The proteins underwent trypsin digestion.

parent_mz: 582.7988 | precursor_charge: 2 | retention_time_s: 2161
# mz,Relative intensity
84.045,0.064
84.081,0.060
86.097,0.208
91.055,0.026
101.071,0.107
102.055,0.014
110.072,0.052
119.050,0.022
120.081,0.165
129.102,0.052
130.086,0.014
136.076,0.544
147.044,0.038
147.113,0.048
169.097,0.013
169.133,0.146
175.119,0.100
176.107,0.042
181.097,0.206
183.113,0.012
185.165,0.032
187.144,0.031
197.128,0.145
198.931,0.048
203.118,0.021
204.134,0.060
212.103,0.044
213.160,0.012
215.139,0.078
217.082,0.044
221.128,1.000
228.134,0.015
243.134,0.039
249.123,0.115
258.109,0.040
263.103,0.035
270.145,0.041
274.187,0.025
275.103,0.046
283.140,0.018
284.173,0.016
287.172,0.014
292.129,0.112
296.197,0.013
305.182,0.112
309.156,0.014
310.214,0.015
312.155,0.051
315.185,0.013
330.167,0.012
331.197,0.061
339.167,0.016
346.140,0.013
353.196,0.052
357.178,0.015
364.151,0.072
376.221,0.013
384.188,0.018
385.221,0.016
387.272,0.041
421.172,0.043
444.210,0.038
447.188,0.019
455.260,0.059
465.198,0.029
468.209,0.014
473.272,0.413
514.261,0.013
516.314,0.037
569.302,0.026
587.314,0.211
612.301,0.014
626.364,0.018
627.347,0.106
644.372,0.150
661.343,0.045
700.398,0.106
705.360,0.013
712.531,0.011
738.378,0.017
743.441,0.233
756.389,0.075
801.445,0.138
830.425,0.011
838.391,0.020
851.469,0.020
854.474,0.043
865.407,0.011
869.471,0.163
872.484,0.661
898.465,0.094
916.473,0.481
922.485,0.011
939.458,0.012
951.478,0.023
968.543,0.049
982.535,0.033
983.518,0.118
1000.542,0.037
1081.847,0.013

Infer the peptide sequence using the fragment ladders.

The precursor appears at m/z 582.7988 with charge 2+; its neutral mass is 1163.583 Da.

y series, read from the C-terminus, starting from water plus a proton (19.018):
y1 147.113: +128.095 = K
y2 204.134: +57.021 = G
y3 305.182: +101.048 = T
y4 376.221: +71.039 = A
y5 473.272: +97.051 = P
y6 587.314: +114.042 = N
y7 700.398: +113.084 = L/I
y8 801.445: +101.047 = T
y9 916.473: +115.028 = D
Last y -> MH+ (whole peptide): 248.12 = a mass that would fit F + T

Start at 1.007 (a proton) and follow the b series from the N-terminus:
b2 249.123: +248.116 = a mass that would fit F + T
b3 364.151: +115.028 = D
b4 465.198: +101.047 = T

Together the steps give [248.116]DTLNPATGK, with each open stretch written as its mass. L stands for leucine or isoleucine, which have the same mass.

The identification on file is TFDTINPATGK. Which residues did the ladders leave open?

The gap of 248.116 is TF, calculated 248.116.
Peptide mass: 1163.582 Da (calculated).

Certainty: high, 99%
Ions assigned: [(84.08, "immonium K-17"), (86.10, "immonium L/I"), (120.08, "immonium F"), (129.10, "y1-18"), (130.09, "y1-17"), (147.11, "y1"), (169.10, "internal PA"), (187.14, "internal TI-28"), (197.13, "internal TI-18"), (204.13, "y2"), (212.10, "internal NP"), (215.14, "internal TI"), (217.08, "internal DT"), (221.13, "a2"), (228.13, "y5-18^2"), (249.12, "b2"), (263.10, "internal FD"), (270.15, "internal PAT"), (283.14, "internal NPA"), (287.17, "y3-18"), (305.18, "y3"), (312.16, "internal DTI-18"), (330.17, "internal DTI"), (346.14, "b3-18"), (364.15, "b3"), (376.22, "y4"), (384.19, "internal NPAT"), (444.21, "internal DTIN"), (447.19, "b4-18"), (455.26, "y5-18"), (465.20, "b4"), (473.27, "y5"), (569.30, "y6-18"), (587.31, "y6"), (700.40, "y7"), (801.45, "y8"), (898.47, "y9-18"), (916.47, "y9")]